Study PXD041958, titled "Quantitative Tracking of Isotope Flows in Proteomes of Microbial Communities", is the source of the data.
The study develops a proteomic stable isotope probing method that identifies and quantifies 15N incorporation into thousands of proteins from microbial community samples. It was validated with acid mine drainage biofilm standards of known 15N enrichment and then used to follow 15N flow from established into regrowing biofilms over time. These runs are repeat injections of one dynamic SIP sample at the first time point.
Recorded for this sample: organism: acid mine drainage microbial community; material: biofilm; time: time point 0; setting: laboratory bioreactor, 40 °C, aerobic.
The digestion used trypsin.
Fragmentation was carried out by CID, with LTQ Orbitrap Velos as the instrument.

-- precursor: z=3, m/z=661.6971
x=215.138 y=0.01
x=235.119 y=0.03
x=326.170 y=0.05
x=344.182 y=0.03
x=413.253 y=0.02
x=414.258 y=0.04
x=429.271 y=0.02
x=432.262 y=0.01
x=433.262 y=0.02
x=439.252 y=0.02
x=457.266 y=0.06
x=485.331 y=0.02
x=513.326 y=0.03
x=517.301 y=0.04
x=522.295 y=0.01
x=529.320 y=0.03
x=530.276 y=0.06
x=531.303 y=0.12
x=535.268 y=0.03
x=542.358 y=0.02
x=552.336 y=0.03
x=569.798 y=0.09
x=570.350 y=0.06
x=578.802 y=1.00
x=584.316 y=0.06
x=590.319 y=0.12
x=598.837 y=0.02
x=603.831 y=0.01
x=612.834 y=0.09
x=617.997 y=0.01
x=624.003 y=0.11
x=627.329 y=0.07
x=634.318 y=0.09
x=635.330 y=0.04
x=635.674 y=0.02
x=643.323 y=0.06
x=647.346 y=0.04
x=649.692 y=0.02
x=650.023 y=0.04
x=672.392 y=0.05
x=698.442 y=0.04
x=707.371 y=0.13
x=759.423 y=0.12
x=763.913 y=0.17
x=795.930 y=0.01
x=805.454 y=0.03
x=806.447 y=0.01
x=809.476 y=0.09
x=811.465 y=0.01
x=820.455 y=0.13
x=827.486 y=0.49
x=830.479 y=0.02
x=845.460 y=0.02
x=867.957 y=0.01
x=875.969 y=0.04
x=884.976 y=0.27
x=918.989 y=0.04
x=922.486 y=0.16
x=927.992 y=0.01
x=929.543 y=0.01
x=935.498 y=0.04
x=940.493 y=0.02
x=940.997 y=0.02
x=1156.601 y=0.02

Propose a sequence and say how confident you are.
LTEILKQ[+0.9840]PHYSPISVEK (confident)

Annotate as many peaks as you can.
578.802 [y10²⁺] | 827.486 [b7] | 884.976 [y15²⁺] | 763.913 [y13²⁺] | 922.486 [y8] | 707.371 [y12²⁺] | 820.455 [y14²⁺] | 759.423 [y7] | 531.303 [b9²⁺] | 590.319 [y15³⁺] | 624.003 [y16³⁺] | 569.798 [y10-H2O²⁺] | 634.318 [y11-H2O²⁺] | 809.476 [b7-H2O] | 612.834 [b10²⁺] | 457.266 [b4] | 570.350 [b5] | 643.323 [y11²⁺] | 530.276 [y9²⁺] | 672.392 [y6] | 326.170 [b3-H2O] | 698.442 [b6] | 918.989 [b16²⁺] | 647.346 [b11-H2O²⁺] | 875.969 [y15-H2O²⁺] | 935.498 [y16²⁺] | 235.119 [PH internal] | 344.182 [b3] | 552.336 [b5-H2O] | 429.271 [a4] | 1156.601 [y10] | 439.252 [b4-H2O] | 542.358 [a5] | 845.460 [b15-H2O²⁺] | 215.138 [b2] | 522.295 [b9-H2O²⁺] | 603.831 [b10-H2O²⁺] | 795.930 [b14-H2O²⁺]